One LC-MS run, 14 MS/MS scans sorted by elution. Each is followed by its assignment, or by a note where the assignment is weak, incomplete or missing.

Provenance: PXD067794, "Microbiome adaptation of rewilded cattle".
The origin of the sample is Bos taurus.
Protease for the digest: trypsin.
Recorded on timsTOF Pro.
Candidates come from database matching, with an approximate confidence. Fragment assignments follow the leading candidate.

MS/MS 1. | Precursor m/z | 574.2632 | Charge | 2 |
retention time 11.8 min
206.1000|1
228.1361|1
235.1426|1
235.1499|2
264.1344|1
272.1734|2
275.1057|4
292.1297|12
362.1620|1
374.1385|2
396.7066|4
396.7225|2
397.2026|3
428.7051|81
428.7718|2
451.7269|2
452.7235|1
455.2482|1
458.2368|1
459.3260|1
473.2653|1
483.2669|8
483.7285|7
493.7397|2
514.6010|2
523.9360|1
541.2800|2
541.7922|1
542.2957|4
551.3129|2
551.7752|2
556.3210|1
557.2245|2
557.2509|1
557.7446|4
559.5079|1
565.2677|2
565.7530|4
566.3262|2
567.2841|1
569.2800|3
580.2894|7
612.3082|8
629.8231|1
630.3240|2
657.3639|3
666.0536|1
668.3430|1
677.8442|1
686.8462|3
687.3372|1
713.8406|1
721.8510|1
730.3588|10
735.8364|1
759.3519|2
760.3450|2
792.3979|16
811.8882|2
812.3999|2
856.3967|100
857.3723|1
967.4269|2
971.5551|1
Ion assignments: 856.3967 y7, 428.7051 y7++, 792.3979 y7-CH4SO, 292.1297 b2, 483.2669 y4, 612.3082 y5, 396.7066 y7-CH4SO++, 275.1057 b2-NH3, 565.7530 precursor-NH3++, 374.1385 internal PM[+15.9949]Q[+0.9840], 565.2677 precursor-H2O++, 759.3519 y6, 967.4269 y8-NH3, 272.1734 y2, 264.1344 a2
ID: YQPM[+15.9949]Q[+0.9840]PNPR
ID confidence: secure, 98%

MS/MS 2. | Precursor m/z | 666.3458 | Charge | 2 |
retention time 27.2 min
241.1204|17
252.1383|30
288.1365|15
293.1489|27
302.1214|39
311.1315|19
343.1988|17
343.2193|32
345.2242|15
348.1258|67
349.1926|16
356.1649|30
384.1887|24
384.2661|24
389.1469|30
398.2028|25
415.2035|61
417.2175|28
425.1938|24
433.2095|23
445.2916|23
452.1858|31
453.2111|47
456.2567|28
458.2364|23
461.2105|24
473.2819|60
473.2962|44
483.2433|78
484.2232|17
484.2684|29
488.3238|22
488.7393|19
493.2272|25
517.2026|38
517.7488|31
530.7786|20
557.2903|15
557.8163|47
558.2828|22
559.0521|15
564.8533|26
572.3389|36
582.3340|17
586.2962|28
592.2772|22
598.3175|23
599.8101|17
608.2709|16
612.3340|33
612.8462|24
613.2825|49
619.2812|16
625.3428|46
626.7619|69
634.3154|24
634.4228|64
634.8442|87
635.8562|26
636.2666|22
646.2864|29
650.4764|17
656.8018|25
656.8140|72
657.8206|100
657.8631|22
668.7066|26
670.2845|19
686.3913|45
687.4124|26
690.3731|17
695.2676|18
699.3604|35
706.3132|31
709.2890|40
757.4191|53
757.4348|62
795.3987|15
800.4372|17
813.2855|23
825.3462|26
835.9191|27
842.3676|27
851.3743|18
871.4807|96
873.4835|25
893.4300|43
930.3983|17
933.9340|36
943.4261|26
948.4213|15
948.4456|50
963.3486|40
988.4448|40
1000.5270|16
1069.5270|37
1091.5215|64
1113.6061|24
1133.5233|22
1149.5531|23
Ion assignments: 657.8206 precursor-NH3++, 871.4807 y8, 348.1258 b3, 757.4348 y7, 473.2819 y4, 686.3913 y6, 484.2684 y9-NH3++, 646.2864 b6, 456.2567 y4-NH3, 842.3676 b8-NH3, 461.2105 b4, 1113.6061 y10, 345.2242 y3, 795.3987 b8-CH4SO
ID: M[+15.9949]AT[+27.9949]LNANVQVAR
ID confidence: probable, 90%

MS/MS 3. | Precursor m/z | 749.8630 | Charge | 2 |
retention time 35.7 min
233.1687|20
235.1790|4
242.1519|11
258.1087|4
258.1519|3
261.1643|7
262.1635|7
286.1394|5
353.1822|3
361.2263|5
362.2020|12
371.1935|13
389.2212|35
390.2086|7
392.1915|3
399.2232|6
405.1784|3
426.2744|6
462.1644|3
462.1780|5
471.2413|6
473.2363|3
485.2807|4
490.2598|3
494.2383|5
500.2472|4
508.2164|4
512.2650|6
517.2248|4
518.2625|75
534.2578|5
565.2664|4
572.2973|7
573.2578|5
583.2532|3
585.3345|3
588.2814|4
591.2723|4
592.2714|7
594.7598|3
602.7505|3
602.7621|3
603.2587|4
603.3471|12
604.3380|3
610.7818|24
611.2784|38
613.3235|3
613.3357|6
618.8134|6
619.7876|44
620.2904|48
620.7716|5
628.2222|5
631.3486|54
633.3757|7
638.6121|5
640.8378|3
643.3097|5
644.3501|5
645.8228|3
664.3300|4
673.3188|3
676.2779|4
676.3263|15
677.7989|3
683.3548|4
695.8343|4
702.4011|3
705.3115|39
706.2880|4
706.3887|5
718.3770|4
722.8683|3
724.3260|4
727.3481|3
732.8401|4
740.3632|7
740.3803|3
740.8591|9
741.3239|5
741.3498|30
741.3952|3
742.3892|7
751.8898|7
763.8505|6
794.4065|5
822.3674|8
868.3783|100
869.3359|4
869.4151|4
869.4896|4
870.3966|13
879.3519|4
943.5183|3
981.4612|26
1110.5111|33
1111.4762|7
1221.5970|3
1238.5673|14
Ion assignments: 868.3783 y7, 518.2625 b4, 631.3486 b5, 620.2904 y10++ 13C, 619.7876 y10++, 705.3115 y6, 611.2784 y10-NH3++, 389.2212 b3, 1110.5111 y9, 741.3498 precursor-NH3++, 981.4612 y8, 610.7818 y10-H2O++, 233.1687 a2, 676.3263 y11++, 1238.5673 y10, 371.1935 internal LQE, 362.2020 y3, 603.3471 a5, 242.1519 internal LQ, 740.8591 precursor-H2O++, 261.1643 b2, 613.3357 b5-H2O, 794.4065 b6, 361.2263 a3, 573.2578 y5-H2O, 534.2578 internal QEIY, 500.2472 b4-H2O, 258.1087 internal QE, 591.2723 y5, 353.1822 internal LQE-H2O
ID: FLQEIYNS[+27.9949]NSQK
ID confidence: probable, 85%
Competing matches: something unlisted (outside chance, 15%)

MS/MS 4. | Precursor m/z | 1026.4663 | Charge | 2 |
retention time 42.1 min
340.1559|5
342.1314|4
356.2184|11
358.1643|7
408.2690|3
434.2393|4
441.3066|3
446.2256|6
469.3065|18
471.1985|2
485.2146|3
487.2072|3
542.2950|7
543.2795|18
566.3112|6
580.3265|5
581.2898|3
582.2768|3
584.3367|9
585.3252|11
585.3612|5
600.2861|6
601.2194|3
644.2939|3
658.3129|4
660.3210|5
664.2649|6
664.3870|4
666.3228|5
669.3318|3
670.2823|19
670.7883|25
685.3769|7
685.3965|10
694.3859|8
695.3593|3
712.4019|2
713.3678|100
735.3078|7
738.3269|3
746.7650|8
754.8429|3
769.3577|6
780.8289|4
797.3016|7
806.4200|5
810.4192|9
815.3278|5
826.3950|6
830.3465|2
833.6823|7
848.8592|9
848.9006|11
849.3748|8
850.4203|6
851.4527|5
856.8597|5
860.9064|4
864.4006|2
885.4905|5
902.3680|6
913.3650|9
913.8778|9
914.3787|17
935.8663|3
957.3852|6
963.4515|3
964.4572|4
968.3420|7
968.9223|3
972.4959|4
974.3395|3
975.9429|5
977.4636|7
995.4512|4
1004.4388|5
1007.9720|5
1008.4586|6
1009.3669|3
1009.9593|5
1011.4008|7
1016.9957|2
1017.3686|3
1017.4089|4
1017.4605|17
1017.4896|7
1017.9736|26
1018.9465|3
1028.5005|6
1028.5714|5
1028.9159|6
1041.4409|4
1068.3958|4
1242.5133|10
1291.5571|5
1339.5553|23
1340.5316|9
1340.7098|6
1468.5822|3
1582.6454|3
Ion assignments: 713.3678 b6, 1017.9736 precursor-NH3++, 670.7883 y12++ 13C, 1339.5553 y12, 670.2823 y12++, 469.3065 b4, 543.2795 y5, 1017.4605 precursor-H2O++, 356.2184 b3, 1242.5133 y11, 810.4192 b7, 848.8592 y15++, 584.3367 b5, 358.1643 internal ELD, 685.3769 a6, 446.2256 y4, 566.3112 b5-H2O, 902.3680 y8, 342.1314 internal DQ[+0.9840]P, 658.3129 y6, 1017.4089 y9, 441.3066 a4, 695.3593 b6-H2O, 1468.5822 y13, 487.2072 internal ELDQ[+0.9840]
ID: LLELDQ[+0.9840]PPQDDEDPDSPK
ID confidence: secure, 98%

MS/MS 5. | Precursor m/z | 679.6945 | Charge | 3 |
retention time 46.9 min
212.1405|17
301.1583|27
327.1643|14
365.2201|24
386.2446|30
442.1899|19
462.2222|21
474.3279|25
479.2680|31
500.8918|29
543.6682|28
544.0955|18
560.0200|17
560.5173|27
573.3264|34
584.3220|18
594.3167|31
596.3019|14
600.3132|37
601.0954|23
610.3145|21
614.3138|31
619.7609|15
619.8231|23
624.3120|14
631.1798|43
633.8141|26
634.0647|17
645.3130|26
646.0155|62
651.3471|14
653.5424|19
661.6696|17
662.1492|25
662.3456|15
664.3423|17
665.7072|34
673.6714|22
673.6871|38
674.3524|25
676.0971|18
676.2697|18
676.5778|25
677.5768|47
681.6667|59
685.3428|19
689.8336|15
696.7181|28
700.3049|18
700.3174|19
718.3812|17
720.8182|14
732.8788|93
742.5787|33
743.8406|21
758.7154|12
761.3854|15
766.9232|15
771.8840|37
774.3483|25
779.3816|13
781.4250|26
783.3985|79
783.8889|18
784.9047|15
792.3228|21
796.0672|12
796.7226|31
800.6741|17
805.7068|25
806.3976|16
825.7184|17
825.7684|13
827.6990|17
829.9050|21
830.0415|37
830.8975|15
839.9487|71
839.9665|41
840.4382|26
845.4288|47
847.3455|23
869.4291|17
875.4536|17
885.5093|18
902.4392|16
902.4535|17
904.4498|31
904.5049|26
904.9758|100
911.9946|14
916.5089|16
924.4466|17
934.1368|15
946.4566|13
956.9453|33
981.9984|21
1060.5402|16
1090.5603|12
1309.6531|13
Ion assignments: 732.8788 y12++, 783.3985 y13++, 839.9487 y14++, 646.0155 y16+++, 673.6871 precursor-H2O+++, 573.3264 b5, 479.2680 y4, 904.4498 y15++, 365.2201 y3, 619.8231 y10++, 212.1405 b2-H2O
ID: TKELTPEVREN[+0.9840]FINFAK
ID confidence: outside chance, 35%
Competing matches: TKELTPEVRENFIN[+0.9840]FAK (outside chance, 15%); something unlisted (uncertain, 50%)

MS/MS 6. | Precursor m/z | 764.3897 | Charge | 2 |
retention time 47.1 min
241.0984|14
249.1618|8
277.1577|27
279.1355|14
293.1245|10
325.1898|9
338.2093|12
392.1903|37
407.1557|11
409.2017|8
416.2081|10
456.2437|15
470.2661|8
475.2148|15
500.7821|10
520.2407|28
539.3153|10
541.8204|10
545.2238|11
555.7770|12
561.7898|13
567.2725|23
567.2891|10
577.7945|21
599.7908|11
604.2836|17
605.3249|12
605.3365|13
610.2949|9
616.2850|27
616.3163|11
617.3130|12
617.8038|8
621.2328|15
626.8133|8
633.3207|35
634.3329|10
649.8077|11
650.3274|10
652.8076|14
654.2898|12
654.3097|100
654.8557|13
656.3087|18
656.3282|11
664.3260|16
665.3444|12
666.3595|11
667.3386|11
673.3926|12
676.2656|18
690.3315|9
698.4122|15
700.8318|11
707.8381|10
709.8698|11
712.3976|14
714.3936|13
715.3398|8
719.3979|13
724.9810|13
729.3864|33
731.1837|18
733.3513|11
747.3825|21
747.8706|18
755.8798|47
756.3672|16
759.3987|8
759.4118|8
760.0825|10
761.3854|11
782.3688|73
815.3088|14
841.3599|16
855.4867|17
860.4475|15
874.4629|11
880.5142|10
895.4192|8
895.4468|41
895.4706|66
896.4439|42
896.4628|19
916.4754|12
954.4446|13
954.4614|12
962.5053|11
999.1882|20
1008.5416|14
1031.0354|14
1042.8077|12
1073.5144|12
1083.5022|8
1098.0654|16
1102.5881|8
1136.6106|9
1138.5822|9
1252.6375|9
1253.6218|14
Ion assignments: 654.3097 y5, 782.3688 y6, 755.8798 precursor-NH3++, 896.4439 y7 13C, 895.4468 y7, 633.3207 b5, 729.3864 b6-NH3, 520.2407 b4, 277.1577 b2, 567.2725 y4, 1008.5416 y8, 617.3130 y10-H2O++, 407.1557 internal YDQ, 874.4629 b7, 707.8381 y11++, 1136.6106 y9, 1252.6375 b10, 249.1618 a2, 617.8038 y10-NH3++
ID: LYDQLLQSYQQ[+0.9840]K
ID confidence: favoured, 70%
Competing matches: LYDQLLQSYQ[+0.9840]QK (outside chance, 25%)

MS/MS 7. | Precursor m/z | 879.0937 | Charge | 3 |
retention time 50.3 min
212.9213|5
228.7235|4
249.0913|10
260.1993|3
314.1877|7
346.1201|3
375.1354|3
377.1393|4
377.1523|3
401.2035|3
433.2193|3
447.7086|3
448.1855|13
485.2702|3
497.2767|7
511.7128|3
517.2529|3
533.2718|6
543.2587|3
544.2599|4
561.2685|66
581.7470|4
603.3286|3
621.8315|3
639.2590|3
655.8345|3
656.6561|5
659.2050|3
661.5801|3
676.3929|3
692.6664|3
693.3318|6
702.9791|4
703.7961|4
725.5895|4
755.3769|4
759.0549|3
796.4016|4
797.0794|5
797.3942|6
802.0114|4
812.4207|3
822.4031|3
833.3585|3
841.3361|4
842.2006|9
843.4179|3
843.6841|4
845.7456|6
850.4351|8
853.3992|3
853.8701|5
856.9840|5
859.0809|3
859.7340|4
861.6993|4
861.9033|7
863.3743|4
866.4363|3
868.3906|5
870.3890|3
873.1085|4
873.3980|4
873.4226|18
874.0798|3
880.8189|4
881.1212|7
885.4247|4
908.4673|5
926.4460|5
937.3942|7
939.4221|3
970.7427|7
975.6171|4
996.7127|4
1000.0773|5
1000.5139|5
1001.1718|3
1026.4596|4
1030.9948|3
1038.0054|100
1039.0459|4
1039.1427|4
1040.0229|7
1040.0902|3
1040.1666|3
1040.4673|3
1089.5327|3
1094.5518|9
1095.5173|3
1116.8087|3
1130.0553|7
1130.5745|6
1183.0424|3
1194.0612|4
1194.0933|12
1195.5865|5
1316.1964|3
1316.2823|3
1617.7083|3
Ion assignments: 1038.0054 y18++, 561.2685 b5, 873.4226 precursor-NH3+++, 448.1855 b4, 1194.0933 y21++, 249.0913 b2, 1094.5518 y19++, 850.4351 y15++, 497.2767 b5-CH4SO, 1130.0553 y20++, 796.4016 y21+++, 543.2587 b5-H2O, 377.1523 b3
ID: TM[+15.9949]QALPYN[+0.9840]TQGNSNNYLHLSVPR
ID confidence: uncertain, 50%
Competing matches: something unlisted (uncertain, 50%)

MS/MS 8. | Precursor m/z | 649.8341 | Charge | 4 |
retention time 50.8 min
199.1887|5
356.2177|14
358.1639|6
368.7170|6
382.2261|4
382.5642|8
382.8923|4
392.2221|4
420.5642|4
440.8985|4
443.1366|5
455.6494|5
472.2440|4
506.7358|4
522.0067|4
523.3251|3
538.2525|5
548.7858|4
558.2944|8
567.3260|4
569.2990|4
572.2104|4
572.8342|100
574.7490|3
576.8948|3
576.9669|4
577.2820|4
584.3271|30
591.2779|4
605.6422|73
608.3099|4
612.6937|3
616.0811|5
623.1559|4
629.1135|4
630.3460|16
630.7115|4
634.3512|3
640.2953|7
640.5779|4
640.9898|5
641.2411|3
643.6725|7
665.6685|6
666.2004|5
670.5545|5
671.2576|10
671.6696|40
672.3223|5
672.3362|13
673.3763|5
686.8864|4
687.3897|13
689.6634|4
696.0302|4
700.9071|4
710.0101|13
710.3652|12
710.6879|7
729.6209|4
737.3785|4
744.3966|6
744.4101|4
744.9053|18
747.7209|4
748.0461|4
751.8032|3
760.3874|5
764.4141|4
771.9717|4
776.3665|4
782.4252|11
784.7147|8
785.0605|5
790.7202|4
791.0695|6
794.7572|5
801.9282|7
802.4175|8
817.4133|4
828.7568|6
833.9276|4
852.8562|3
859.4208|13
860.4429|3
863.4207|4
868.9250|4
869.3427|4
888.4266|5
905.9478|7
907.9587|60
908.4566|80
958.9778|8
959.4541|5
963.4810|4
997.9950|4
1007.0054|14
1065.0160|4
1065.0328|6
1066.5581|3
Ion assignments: 572.8342 y10++, 908.4566 y16++ 13C, 605.6422 y16+++, 907.9587 y16++, 671.6696 y18+++, 584.3271 b5, 630.3460 y11++, 356.2177 b3, 1007.0054 y18++, 710.0101 y19+++, 859.4208 y15++, 782.4252 b7, 801.9282 y14++, 744.3966 y13++, 443.1366 internal PN[+0.9840]DD, 382.2261 y10+++, 764.4141 b7-H2O, 790.7202 y21+++, 747.7209 y20+++, 420.5642 y11+++, 997.9950 y18-H2O++, 686.8864 y12++, 641.2411 internal PTPN[+0.9840]DD
ID: LLELDPTPN[+0.9840]DDLDPGTRKPVSFR
ID confidence: probable, 90%

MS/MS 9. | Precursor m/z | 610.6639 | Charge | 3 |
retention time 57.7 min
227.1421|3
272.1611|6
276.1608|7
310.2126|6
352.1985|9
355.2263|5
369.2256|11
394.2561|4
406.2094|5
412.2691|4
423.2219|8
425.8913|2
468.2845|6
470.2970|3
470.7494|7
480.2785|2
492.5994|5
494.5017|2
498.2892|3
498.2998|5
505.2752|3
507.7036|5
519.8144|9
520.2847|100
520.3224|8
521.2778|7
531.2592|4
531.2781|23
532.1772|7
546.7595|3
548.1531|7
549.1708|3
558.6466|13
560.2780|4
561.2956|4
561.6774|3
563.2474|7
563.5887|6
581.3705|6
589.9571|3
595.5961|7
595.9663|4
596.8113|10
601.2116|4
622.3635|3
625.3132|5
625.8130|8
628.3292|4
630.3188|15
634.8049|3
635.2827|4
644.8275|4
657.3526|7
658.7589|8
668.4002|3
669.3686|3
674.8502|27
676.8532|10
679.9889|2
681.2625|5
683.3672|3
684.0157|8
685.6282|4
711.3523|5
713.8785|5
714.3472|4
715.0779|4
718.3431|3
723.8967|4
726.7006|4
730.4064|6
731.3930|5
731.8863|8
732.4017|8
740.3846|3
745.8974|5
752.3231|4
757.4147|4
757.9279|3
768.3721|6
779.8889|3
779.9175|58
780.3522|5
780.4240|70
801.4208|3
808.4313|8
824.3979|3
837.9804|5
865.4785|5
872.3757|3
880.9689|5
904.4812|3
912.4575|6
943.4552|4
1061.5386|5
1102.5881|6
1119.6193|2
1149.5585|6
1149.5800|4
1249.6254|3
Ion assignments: 520.2847 y13+++, 780.4240 y13++ 13C, 779.9175 y13++, 674.8502 y11++, 531.2781 y8++, 625.8130 y10++ 13C, 423.2219 y3, 276.1608 y2, 272.1611 b3, 310.2126 internal PIV, 581.3705 b6, 625.3132 y10++, 731.3930 y12++, 1061.5386 y8, 560.2780 y4, 801.4208 y6, 1249.6254 y10
ID: TGIPIVTSPYQIHFT[+27.9949]K
ID confidence: probable, 90%

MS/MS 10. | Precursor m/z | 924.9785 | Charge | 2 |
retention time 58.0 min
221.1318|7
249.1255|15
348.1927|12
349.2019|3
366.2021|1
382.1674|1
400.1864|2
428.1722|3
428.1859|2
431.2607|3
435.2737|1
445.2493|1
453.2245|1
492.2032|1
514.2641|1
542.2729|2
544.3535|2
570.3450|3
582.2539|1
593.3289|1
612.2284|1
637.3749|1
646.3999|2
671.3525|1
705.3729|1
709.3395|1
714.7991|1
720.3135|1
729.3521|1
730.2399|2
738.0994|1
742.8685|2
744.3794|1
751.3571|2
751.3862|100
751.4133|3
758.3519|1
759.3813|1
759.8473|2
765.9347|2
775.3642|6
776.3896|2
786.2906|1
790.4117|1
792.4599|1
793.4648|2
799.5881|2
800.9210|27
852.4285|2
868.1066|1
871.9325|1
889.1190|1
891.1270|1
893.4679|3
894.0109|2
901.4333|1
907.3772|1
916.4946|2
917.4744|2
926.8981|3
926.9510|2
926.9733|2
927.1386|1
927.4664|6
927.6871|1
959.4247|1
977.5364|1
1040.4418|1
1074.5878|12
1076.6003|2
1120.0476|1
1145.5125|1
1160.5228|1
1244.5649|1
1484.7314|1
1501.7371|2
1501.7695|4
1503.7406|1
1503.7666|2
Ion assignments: 751.3862 y14++, 800.9210 y15++, 249.1255 b2, 348.1927 b3, 1074.5878 y10, 221.1318 a2, 775.3642 b7, 1501.7695 y14, 431.2607 y4, 742.8685 y14-NH3++, 544.3535 y5, 445.2493 b4, 792.4599 y7, 514.2641 b5-H2O, 582.2539 internal PSS[+27.9949]QPG, 1484.7314 y14-NH3, 977.5364 y9
ID: TFVPSS[+27.9949]QPGQFTLGNIK
ID confidence: favoured, 75%
Competing matches: TFVPS[+27.9949]SQPGQFTLGNIK (outside chance, 15%)

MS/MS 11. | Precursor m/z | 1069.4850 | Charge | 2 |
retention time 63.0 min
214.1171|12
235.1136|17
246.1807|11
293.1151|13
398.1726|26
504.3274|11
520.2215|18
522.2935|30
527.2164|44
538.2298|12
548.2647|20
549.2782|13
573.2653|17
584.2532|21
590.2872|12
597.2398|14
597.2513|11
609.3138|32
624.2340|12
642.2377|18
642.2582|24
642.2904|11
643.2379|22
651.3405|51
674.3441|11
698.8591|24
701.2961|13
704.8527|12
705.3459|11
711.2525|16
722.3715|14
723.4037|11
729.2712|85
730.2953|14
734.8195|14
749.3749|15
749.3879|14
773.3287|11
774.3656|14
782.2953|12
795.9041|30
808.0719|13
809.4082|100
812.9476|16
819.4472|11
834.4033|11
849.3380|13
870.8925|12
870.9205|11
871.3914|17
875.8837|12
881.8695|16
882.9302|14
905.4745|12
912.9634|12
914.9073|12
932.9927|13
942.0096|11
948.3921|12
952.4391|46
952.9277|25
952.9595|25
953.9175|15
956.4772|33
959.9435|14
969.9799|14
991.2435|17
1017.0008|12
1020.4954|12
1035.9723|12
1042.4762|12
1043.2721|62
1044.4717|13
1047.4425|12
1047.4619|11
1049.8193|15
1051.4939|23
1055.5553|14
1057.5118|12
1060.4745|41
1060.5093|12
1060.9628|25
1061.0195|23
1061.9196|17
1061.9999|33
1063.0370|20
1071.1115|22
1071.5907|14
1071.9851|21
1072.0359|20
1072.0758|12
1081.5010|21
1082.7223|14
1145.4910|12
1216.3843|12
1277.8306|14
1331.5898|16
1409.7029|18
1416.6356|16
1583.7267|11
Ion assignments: 809.4082 y7, 729.2712 b6, 651.3405 y5, 952.4391 y16++, 527.2164 b4, 1060.4745 precursor-H2O++, 956.4772 y8, 522.2935 y4, 398.1726 b3, 1060.9628 precursor-NH3++, 1409.7029 y12, 642.2377 b5, 871.3914 y15++ 13C, 711.2525 b6-H2O, 722.3715 y6, 1055.5553 y9, 624.2340 b5-H2O, 870.8925 y15++, 705.3459 y12++, 246.1807 y2
ID: AYYEDSPQQ[+0.9840]VFSAEFEVK
ID confidence: uncertain, 60%
Competing matches: AYYEDSPQ[+0.9840]QVFSAEFEVK (uncertain, 40%)

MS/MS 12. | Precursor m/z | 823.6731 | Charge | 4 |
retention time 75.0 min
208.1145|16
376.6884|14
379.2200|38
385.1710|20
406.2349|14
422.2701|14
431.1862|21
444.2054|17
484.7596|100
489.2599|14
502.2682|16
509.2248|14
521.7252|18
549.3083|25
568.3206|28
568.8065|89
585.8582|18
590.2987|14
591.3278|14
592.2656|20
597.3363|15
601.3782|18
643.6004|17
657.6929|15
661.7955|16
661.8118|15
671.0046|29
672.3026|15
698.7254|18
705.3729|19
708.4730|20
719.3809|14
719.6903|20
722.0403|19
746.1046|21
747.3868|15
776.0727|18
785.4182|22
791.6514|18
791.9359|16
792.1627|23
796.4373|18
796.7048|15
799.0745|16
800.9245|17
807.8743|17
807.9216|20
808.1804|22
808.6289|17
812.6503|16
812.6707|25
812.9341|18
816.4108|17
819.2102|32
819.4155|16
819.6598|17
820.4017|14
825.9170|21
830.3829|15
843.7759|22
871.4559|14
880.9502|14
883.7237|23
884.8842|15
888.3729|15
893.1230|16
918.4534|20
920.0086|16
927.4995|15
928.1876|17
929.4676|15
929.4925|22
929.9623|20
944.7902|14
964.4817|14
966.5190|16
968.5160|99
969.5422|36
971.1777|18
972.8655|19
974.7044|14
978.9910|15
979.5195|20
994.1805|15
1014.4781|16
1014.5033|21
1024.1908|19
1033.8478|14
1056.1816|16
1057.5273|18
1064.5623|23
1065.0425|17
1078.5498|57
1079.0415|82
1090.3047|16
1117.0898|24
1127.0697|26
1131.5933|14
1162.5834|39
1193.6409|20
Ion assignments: nothing assigned
ID: no peptide assigned

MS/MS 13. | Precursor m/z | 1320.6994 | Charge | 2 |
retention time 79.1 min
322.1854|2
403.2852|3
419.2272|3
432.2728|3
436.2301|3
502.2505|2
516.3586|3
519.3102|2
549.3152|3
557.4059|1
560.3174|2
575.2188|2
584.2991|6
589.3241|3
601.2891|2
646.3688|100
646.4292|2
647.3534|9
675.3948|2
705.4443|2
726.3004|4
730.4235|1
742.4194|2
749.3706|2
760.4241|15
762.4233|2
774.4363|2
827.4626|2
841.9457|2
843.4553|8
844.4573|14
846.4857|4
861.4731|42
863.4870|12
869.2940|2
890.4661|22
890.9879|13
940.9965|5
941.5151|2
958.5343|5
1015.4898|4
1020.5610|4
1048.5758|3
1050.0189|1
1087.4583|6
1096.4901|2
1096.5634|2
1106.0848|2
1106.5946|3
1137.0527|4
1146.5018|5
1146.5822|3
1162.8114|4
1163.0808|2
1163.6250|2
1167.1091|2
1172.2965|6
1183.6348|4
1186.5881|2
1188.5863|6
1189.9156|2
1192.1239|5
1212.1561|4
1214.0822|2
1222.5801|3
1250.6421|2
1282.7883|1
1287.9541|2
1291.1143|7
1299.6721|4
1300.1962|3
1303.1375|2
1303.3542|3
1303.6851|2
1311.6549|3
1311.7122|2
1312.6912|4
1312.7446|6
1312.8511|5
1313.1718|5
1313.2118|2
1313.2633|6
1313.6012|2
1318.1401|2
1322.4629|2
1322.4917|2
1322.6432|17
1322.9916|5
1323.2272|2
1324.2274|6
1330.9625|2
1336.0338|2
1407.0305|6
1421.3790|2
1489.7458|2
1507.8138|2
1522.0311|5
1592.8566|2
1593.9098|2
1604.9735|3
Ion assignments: 646.3688 y5, 861.4731 b8, 890.4661 y16++, 760.4241 b7, 843.4553 b8-H2O, 940.9965 y17++, 958.5343 b9, 549.3152 y4, 436.2301 y3, 1048.5758 y9, 1146.5822 y10-NH3, 1096.5634 y20-H2O++, 742.4194 b7-H2O, 322.1854 y2, 841.9457 y15++, 1311.7122 precursor-H2O++, 1163.6250 y10
ID: IFGLLESTPPPPDLN[+0.9840]STTIPLNFR
ID confidence: probable, 90%

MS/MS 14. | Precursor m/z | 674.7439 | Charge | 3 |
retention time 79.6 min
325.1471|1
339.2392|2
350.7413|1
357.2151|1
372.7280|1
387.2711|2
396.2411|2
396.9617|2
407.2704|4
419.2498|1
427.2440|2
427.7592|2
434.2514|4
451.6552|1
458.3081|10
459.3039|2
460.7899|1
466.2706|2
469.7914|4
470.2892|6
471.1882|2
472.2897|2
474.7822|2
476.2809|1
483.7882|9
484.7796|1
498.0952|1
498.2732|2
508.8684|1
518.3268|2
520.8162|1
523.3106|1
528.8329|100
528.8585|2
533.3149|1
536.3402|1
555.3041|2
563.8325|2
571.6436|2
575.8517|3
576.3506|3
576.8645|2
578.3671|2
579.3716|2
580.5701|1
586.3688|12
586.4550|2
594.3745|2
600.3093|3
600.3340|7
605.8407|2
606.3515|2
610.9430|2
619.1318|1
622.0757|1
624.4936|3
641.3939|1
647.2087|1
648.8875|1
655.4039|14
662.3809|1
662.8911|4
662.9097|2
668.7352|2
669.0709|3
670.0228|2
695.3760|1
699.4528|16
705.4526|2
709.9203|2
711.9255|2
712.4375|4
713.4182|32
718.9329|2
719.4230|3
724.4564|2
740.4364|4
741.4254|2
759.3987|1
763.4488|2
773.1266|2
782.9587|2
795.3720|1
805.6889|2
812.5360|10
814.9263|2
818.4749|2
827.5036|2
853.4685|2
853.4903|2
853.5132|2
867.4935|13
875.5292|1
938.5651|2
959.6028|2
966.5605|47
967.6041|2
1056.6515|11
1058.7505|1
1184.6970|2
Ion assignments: 528.8329 y9++, 966.5605 b9, 713.4182 b6, 699.4528 y6, 655.4039 y12++, 867.4935 b8, 586.3688 y5, 1056.6515 y9, 458.3081 y4, 812.5360 y7, 483.7882 b9++, 600.3340 b5, 434.2514 b8++, 669.0709 precursor-NH3+++, 387.2711 y3, 718.9329 b13++, 474.7822 b9-H2O++, 709.9203 b13-H2O++, 498.2732 internal PGVPF, 959.6028 y8, 605.8407 b11++, 668.7352 precursor-H2O+++, 818.4749 b15++, 578.3671 y10++, 938.5651 a9, 782.9587 b14++, 662.3809 b12++, 357.2151 b6++, 523.3106 b10-H2O++
ID: TKQQ[+0.9840]LIPGVPFLLQALVR
ID confidence: uncertain, 55%
Competing matches: TKQ[+0.9840]QLIPGVPFLLQALVR (uncertain, 45%)